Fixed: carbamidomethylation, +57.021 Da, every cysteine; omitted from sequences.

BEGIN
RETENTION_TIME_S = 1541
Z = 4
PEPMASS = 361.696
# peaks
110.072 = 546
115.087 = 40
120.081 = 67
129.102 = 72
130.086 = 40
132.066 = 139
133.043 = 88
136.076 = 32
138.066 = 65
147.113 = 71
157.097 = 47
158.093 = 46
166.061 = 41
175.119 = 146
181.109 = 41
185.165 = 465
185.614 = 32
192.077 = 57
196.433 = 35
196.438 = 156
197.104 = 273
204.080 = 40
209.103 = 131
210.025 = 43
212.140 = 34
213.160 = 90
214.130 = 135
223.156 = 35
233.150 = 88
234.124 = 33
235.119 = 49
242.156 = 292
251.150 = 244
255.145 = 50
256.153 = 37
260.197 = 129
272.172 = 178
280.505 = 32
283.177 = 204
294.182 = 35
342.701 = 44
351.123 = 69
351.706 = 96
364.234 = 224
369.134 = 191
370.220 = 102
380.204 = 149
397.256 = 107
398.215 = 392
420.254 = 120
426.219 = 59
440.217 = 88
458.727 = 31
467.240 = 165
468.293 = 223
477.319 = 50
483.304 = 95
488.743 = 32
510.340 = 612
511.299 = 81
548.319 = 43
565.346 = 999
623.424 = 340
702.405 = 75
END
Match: GRPSLCAHPPVPR (0.99)
Intensity explained: 54%
Backbone bonds with an ion: 8 of 12
Observed mass: 1442.755 Da
Stretches of unproven order: G1-R2, P3-S4, C6-A7, P10-V11
Assigned peaks:
  175.119 y1
  272.172 y2
  468.293 y4
  565.346 y5
  283.177 y5^2
  702.405 y6
  351.706 y6^2
  467.240 y8^2
  214.130 b2
  398.215 b4
  511.299 b5
  256.153 b5^2
  440.217 b8^2
  488.743 b9^2
  158.093 y1-NH3
  255.145 y2-NH3
  548.319 y5-NH3
  458.727 y8-NH3^2
  197.104 b2-NH3
  380.204 b4-H2O
  370.220 a4
  483.304 a5
  181.109 int(AH-CO)
  209.103 int(AH)
  235.119 int(HP)
  294.182 int(PPV)
  369.134 int(CAH)
  110.072 imm(H)
  133.043 imm(C(cam))

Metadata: The biological material was derived from Homo sapiens. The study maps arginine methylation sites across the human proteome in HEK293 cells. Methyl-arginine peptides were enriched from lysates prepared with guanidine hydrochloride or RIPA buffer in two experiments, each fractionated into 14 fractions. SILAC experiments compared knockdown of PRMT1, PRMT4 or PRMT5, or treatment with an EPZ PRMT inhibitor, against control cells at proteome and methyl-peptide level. Sample conditions: strain: HEK293; material: cells; fraction: 03. Proteins were digested with trypsin. The fragments were produced by HCD.